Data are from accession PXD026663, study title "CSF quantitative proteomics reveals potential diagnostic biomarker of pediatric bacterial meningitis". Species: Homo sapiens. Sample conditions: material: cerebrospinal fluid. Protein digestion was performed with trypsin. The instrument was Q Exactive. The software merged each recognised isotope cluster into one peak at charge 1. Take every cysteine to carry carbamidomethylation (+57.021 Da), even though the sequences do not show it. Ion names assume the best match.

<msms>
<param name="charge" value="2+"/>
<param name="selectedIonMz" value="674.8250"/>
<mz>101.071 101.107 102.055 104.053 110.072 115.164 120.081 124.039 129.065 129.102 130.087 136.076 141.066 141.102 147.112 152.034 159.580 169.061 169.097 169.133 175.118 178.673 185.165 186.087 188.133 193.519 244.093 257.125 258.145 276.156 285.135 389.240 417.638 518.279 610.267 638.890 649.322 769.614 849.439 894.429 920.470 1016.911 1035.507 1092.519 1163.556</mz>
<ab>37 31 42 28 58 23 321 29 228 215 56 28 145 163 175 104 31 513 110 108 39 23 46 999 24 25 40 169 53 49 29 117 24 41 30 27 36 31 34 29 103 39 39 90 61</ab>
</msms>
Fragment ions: 147.112 y1, 276.156 y2, 389.240 y3, 518.279 y4, 649.322 y5, 849.439 y7, 920.470 y8, 1035.507 y9, 1092.519 y10, 1163.556 y11, 186.087 b2, 257.125 b3, 129.102 y1-H2O, 130.087 y1-NH3, 258.145 y2-H2O, 169.061 b2-NH3, 129.065 int. AG, 244.093 int. AGD, 101.071 immonium Q, 101.107 immonium K, 102.055 immonium E, 104.053 immonium M
Possible sequences:
1) GQAGDASLMELEK, almost certain
Intensity explained: 68%; Bonds covered: 10 of 12; Protein's organism: Homo sapiens; Measured neutral mass: 1347.635 Da; Order not fixed by the main ion series: G1-Q2, S7-L8